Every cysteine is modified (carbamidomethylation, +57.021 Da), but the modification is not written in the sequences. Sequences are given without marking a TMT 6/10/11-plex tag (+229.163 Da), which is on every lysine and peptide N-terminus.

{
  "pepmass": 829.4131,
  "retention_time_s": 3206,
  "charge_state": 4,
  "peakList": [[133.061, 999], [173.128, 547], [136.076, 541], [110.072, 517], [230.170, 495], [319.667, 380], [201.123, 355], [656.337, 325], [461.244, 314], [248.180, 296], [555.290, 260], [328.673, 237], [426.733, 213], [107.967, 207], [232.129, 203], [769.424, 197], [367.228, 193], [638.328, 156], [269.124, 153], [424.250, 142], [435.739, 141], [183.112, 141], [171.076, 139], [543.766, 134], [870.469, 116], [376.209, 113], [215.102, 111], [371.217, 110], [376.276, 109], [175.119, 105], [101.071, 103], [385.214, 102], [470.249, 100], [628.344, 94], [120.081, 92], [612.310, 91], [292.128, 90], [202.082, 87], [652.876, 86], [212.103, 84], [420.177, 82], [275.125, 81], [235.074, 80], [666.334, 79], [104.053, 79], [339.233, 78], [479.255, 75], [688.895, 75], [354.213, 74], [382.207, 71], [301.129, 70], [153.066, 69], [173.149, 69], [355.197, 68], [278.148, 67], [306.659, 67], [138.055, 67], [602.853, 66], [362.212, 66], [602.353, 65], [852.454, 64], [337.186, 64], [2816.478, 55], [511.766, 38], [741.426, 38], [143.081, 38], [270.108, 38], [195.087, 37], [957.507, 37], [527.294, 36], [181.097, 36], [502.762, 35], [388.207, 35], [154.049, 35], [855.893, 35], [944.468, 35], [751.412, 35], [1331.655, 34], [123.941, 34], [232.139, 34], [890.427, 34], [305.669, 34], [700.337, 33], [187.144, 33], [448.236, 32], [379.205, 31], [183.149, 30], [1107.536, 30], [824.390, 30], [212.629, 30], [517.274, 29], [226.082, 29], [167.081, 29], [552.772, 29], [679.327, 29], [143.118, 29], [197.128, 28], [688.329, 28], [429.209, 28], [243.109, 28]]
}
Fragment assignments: 133.06 y1; 173.13 int VT-CO; 136.08 imm. Y; 110.07 imm. H; 230.17 cleaved tag; 319.67 b4-H2O²⁺; 201.12 int VT; 656.34 b4; 555.29 b3; 328.67 b4²⁺; 426.73 b6-H2O²⁺; 232.13 y2; 769.42 b5; 367.23 b1; 638.33 b4-H2O; 269.12 int PNG; 424.25 b2; 435.74 b6²⁺; 183.11 int VT-H2O; 543.77 b8-H2O²⁺; 870.47 b6; 376.21 b5-H2O²⁺; 215.10 y2-NH3; 101.07 imm. Q; 385.21 b5²⁺; 470.25 b7-H2O²⁺; 628.34 a4; 292.13 int YQ; 202.08 int NS; 212.10 int PN; 275.13 int HH; 235.07 int SM(+15.99); 104.05 imm. M; 339.23 a1; 479.26 b7²⁺; 382.21 int PNGI; 301.13 int HY; 278.15 b3²⁺; 602.35 y6; 852.45 b6-H2O; 741.43 a5; 957.51 b7; 527.29 a3; 388.21 int IHH; 855.89 b13²⁺; 751.41 b5-H2O; 1331.66 b10-CH4SO; 212.63 b2²⁺; 552.77 b8²⁺; 429.21 int NSNI; 243.11 int QN
Peptide matches:
- HGMTLTSM(+15.99)YQNSNIQIHHYPNGIVTVN: probable
Modifications: oxidation on M8; Intensity explained: 72%; Bond coverage: 12 of 26; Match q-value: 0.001; Species: Homo sapiens; Measured neutral mass: 3313.623 Da; Specificity: one end was not made by the enzyme

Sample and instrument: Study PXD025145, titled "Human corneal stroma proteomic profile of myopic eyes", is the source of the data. The sample was taken from Homo sapiens. Lenticule stroma pooled, SDT lysis, FASP trypsin digestion, TMT labelling (6 channels), high-pH reversed-phase fractionation; nano-LC C18, Q Exactive positive mode, data-dependent top-10 HCD. The sample: run type: fraction series; material: corneal stroma tissue (surgical lenticule); clinical group: myopia; tmt channels: low myopia (3 pools) and high myopia (3 pools); fraction: fraction 11. The proteins were cleaved with trypsin. Measured on Q Exactive (HCD).